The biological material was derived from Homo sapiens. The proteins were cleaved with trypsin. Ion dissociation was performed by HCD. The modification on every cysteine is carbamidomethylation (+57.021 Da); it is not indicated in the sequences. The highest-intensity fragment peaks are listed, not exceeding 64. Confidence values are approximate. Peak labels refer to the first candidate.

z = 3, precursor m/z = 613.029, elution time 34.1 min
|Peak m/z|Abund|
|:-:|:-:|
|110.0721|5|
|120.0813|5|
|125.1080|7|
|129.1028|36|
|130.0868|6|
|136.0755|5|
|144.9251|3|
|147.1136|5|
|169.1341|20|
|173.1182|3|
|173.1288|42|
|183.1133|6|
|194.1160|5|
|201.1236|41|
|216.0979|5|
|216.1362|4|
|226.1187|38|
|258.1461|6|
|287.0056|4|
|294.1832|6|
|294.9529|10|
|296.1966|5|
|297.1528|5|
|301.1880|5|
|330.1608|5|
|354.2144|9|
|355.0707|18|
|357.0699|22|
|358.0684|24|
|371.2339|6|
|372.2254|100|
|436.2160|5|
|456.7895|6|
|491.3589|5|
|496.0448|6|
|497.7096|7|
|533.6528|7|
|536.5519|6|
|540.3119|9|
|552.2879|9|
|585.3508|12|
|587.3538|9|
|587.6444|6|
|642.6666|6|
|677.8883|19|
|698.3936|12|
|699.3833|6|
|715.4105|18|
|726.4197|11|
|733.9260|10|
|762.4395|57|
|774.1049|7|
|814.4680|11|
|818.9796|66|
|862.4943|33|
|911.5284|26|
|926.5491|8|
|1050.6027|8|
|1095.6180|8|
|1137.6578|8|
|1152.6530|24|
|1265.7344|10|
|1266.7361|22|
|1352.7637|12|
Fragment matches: 129.1028: y1-H2O, 130.0868: y1-NH3, 147.1136: y1, 173.1288: a2, 183.1133: b2-H2O, 201.1236: b2, 216.0979: internal QS, 216.1362: internal SK, 226.1187: internal QP, 258.1461: y2-NH3, 294.1832: y5^2, 296.1966: b3-H2O, 354.2144: y3-H2O, 371.2339: b4, 372.2254: y3, 540.3119: internal PVQSK, 587.3538: y5, 698.3936: y6-NH3, 715.4105: y6, 733.9260: y13^2, 762.4395: y14^2, 814.4680: y7, 818.9796: y15^2, 862.4943: y16^2, 911.5284: y8, 926.5491: b9, 1266.7361: y11
Peptide candidates:
1) LSLGLSRAQPVQSKPQK (99%)
Modifications: none; Elemental formula: C80H141N25O24; Calculated mass: 1836.0581 Da; Protein: PDZ and LIM domain protein 7 (PDLIM7, Q9NR12); Location: 77-93; Species: Homo sapiens